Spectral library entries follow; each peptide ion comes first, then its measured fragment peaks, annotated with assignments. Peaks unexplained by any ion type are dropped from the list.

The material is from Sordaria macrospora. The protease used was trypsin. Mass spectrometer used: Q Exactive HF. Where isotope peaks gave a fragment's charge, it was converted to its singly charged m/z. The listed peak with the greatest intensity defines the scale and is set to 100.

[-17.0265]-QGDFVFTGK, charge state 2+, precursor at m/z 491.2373
72.082 12.89 [V immonium]
84.081 7.09 [K-NH3 immonium]
88.040 4.10 [D immonium]
120.081 100.00 [F immonium]
129.102 11.21 [y1-H2O]
130.087 5.65 [y1-NH3]
147.113 12.68 [y1]
169.061 4.57 [b2]
186.124 7.09 [y2-H2O]
187.108 5.53 [y2-NH3]
204.135 33.20 [y2]
219.151 7.20 [int. FV-CO]
221.130 3.41 [int. FT-CO]
235.108 11.27 [int. DF-CO]
247.144 3.92 [int. FV]
249.124 3.10 [int. FT]
263.103 4.30 [int. DF]
284.088 10.73 [b3]
287.172 3.42 [y3-H2O]
305.183 36.45 [y3]
403.162 26.51 [a4]
431.156 8.43 [b4]
434.243 7.67 [y4-H2O]
452.251 59.86 [y4]
551.322 24.33 [y5]
Match confidence: secure, 99%

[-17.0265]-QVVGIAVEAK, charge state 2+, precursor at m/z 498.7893
72.081 99.71 [V immonium]
84.081 7.51 [K-NH3 immonium]
86.097 69.24 [L/I immonium]
129.103 15.73 [y1-H2O]
130.086 6.21 [y1-NH3]
143.118 30.18 [int. GI-CO]
147.113 15.48 [y1]
157.097 7.45 [int. VG]
171.113 22.17 [int. GI]
183.113 15.86 [a2]
218.150 28.37 [y2]
242.150 8.96 [int. GIA]
282.181 11.19 [a3]
300.155 11.83 [int. AVE]
310.176 46.75 [b3]
329.184 17.64 [y3-H2O]
347.193 16.13 [y3]
367.197 42.09 [b4]
446.262 16.50 [y4]
452.289 13.09 [a5]
480.284 7.16 [b5]
517.299 100.00 [y5]
630.382 12.40 [y6]
687.403 58.35 [y7]
Match confidence: secure, 99%

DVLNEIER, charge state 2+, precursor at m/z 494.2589
72.081 17.91 [V immonium]
84.045 4.79 [E-H2O immonium]
86.097 64.89 [L/I immonium]
88.040 3.98 [a1]
158.092 2.80 [y1-NH3]
175.119 20.34 [y1]
187.108 100.00 [a2]
215.103 31.79 [b2]
228.135 6.76 [int. LN]
244.092 3.36 [int. NE]
287.136 3.04 [y2-NH3]
304.161 8.86 [y2]
357.177 6.05 [int. LNE]
417.248 12.61 [y3]
528.278 3.21 [y4-H2O]
546.288 19.45 [y4]
643.305 8.54 [y5-NH3]
660.332 58.54 [y5]
756.386 3.82 [y6-NH3]
773.416 59.08 [y6]
Match confidence: secure, 99%

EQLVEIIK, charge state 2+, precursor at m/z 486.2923
72.081 33.79 [V immonium]
84.045 36.25 [E-H2O immonium]
84.081 14.92 [K-NH3 immonium]
86.097 100.00 [L/I immonium]
102.055 21.33 [a1]
129.103 21.29 [y1-H2O]
130.086 21.66 [y1-NH3]
147.113 43.58 [y1]
185.165 16.55 [int. LV-CO]
213.160 9.90 [int. LV]
215.139 12.29 [int. EI-CO]
229.118 14.66 [int. VE]
240.098 70.17 [b2-H2O]
241.080 8.50 [b2-NH3]
243.134 12.26 [int. EI]
258.109 17.98 [b2]
260.197 45.09 [y2]
342.202 45.51 [int. LVE]
353.182 43.07 [b3-H2O]
373.281 23.88 [y3]
412.769 9.52 [y7-H2O 2+]
452.249 9.27 [b4-H2O]
455.287 21.19 [int. LVEI]
484.313 13.62 [y4-H2O]
502.324 72.27 [y4]
601.393 61.04 [y5]
714.478 64.06 [y6]
Match confidence: secure, 99%

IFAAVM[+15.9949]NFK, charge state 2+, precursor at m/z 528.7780
84.082 6.55 [K-NH3 immonium]
86.097 100.00 [L/I immonium]
120.081 28.81 [F immonium]
129.102 10.42 [y1-H2O]
147.113 5.67 [y1]
233.166 23.05 [a2]
242.150 9.47 [int. AAV]
261.160 10.49 [b2]
408.225 2.37 [y3]
555.258 2.38 [y4]
654.326 2.46 [y5]
661.365 5.70 [y6-CH4SO]
725.362 4.92 [y6]
732.408 13.17 [y7-CH4SO]
796.404 11.11 [y7]
Match confidence: probable, 90%